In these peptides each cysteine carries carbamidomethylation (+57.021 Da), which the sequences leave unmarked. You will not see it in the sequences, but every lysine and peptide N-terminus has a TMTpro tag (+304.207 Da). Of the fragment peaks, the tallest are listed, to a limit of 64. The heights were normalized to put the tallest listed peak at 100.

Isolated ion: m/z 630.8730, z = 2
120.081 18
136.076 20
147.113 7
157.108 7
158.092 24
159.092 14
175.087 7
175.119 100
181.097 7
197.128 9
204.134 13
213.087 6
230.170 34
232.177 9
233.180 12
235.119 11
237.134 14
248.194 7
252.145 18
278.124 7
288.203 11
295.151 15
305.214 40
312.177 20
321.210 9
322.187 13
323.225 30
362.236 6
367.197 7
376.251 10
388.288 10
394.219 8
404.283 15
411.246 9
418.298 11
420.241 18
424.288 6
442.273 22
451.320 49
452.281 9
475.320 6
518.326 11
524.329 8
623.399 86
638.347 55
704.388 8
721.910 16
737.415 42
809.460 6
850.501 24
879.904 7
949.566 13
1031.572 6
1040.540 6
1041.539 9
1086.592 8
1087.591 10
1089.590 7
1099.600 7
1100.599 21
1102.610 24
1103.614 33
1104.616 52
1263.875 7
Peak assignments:
ion	m/z
y1	175.119
y2	312.177
y3	411.246
y4	524.329
y5	623.399
y7	809.460
b1	452.281
b3	638.347
b4	737.415
b5	850.501
b6	949.566
y1-H2O	157.108
y1-NH3	158.092
y2-NH3	295.151
y3-NH3	394.219
a1	424.288
immonium F	120.081
whole tag	305.214
Top candidate: FADVIVHR
ID confidence: high, 99%
PTMs: only the fixed ones; Error: +0.3 ppm; Share of listed intensity explained: 43%; Bond coverage: 6 of 7; Protein: DIS3-like exonuclease 2 (Dis3l2, A0A0G2K6W6); Protein's organism: Rattus norvegicus

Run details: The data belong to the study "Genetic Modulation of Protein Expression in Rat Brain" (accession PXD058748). The sample was taken from Rattus norvegicus. Protein digestion was performed with trypsin. Instrument used: Orbitrap Fusion. Fragmentation used: HCD.